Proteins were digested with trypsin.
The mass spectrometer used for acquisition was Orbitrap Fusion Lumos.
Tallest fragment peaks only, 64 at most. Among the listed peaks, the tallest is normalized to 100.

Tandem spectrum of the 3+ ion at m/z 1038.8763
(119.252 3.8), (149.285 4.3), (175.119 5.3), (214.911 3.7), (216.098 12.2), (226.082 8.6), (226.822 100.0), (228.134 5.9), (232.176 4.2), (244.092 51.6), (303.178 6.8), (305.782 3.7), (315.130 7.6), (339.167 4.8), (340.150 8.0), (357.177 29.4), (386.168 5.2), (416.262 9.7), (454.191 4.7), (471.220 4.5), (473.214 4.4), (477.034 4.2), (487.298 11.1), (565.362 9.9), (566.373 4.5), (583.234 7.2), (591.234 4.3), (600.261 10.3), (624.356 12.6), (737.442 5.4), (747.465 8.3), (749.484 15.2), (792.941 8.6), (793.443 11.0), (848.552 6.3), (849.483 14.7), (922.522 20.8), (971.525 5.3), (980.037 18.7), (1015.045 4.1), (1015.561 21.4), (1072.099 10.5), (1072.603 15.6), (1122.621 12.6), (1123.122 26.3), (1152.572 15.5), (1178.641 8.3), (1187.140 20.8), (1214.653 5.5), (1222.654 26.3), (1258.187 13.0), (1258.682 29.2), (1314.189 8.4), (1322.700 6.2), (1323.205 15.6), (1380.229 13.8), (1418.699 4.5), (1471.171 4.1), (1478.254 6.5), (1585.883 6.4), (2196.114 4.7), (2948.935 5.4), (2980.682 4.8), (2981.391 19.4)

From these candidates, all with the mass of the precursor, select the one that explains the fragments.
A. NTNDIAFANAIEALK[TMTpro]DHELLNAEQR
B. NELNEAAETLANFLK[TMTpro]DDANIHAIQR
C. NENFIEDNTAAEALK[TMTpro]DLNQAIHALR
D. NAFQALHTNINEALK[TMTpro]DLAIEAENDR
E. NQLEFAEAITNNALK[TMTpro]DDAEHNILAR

B, that is, NELNEAAETLANFLK[TMTpro]DDANIHAIQR.

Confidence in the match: 0.99
Assignments: {"175.119": "y1", "216.098": "a2", "226.082": "b2-H2O", "228.134": "internal LN", "244.092": "b2", "303.178": "y2", "315.130": "internal NEA", "339.167": "b3-H2O", "340.150": "b3-NH3", "357.177": "b3", "386.168": "internal NEAA", "416.262": "y3", "454.191": "b4-NH3", "471.220": "b4", "487.298": "y4", "583.234": "b5-NH3", "600.261": "b5", "624.356": "y5", "737.442": "y6", "792.941": "y11(2+)", "793.443": "y11(2+) 13C", "849.483": "y12(2+)", "922.522": "y8", "971.525": "y14-NH3(2+)", "980.037": "y14(2+)", "1015.561": "y15(2+)", "1072.099": "y16(2+)", "1072.603": "y16(2+) 13C", "1122.621": "y17(2+)", "1123.122": "y17(2+) 13C", "1152.572": "y10", "1178.641": "y18-NH3(2+)", "1187.140": "y18(2+)", "1222.654": "y19(2+)", "1258.187": "y20(2+)", "1258.682": "y20(2+) 13C", "1314.189": "y21-NH3(2+)", "1322.700": "y21(2+)", "1323.205": "y21(2+) 13C"}